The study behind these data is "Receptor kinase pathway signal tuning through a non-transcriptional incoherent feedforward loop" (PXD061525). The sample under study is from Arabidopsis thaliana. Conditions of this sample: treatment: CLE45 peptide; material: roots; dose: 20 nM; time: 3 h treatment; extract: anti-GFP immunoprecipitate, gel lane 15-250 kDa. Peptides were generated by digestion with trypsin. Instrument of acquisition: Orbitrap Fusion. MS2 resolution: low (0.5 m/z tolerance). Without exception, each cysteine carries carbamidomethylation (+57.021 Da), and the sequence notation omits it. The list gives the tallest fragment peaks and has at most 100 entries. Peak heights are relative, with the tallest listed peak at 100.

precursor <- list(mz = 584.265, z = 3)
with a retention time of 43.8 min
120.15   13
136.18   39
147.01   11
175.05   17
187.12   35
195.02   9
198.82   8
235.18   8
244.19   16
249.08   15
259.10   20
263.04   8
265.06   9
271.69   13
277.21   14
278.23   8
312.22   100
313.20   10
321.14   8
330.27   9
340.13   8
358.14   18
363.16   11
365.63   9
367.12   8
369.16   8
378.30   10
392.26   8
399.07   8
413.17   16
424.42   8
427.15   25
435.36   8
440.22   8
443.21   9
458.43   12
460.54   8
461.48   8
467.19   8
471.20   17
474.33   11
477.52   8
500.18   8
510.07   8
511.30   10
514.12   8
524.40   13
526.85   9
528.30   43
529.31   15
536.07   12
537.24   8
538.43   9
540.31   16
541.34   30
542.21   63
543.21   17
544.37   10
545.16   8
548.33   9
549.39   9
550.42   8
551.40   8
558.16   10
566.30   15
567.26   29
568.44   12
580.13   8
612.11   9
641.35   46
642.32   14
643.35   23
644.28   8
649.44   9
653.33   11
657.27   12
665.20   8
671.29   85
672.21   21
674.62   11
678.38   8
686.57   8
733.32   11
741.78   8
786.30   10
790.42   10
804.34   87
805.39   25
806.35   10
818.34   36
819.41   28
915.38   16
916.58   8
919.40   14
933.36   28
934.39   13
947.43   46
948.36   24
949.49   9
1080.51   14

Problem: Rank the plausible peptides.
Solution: HGYIAEFEYVDDHR
ID confidence: 0.99

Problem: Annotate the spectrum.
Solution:
120.15  F immonium
136.18  Y immonium
175.05  y1
195.02  b2
271.69  b5(2+) or y4(2+)
312.22  y2
321.14  y5(2+)
340.13  b3-18
358.14  b3
427.15  y3
443.21  a4
467.19  y7(2+)
471.20  b4
474.33  b8(2+)
542.21  y4 or b5
641.35  y5
642.32  y5 M+1
671.29  b6
672.21  b6 M+1
786.30  y6-18
804.34  y6
805.39  y6 M+1
818.34  b7
933.36  y7
934.39  y7 M+1
947.43  b8
948.36  b8 M+1
1080.51  y8